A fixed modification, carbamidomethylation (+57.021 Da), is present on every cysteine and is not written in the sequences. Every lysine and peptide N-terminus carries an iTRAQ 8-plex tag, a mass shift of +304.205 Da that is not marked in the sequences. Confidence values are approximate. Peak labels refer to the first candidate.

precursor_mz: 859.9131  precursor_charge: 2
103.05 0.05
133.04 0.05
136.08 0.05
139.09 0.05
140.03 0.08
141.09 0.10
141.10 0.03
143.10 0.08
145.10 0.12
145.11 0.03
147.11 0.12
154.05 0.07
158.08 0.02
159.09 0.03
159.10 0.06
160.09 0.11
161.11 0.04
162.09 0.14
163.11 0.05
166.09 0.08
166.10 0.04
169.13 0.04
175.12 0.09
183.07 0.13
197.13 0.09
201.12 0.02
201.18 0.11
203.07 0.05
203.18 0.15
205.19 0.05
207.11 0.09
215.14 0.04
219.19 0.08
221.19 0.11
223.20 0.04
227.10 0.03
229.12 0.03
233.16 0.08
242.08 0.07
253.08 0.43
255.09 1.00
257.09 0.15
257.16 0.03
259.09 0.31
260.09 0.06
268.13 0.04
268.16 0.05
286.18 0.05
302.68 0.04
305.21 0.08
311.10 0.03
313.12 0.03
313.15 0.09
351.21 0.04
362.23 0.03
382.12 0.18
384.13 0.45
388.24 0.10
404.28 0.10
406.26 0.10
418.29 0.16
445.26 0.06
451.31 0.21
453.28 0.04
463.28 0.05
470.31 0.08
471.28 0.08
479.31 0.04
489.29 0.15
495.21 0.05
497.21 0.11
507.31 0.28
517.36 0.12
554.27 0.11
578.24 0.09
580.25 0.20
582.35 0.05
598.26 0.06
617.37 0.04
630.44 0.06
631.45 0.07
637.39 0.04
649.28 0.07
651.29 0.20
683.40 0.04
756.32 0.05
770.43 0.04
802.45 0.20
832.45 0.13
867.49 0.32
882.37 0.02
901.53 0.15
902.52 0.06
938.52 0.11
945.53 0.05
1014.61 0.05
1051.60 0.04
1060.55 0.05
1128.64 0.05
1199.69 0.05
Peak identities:
ion	m/z
y1 +F	166.09
y2 +F	313.15
b1 +T	406.26
b2 +T	507.31
b5 +PPM	832.45
b6 +L	945.53
b7 +D	1060.55
b2-H2O	489.29
b4-H2O	683.40
a2	479.31
Best hit: TTPPMLDSDGSFF - 0.90
Elemental formula: C70[13C]7H115N16[15N]O25S | Share of listed intensity explained: 10% | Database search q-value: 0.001 | Observed mass: 1717.812 Da | Peptide ends: one end was not made by the enzyme

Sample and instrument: The specimen is from Homo sapiens. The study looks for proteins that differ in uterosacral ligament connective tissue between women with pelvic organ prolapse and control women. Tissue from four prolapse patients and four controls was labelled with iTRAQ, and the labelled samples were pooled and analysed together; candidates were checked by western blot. Experimental condition: material: uterosacral ligament connective tissue. The sample was digested using trypsin. Acquisition was done on Q Exactive.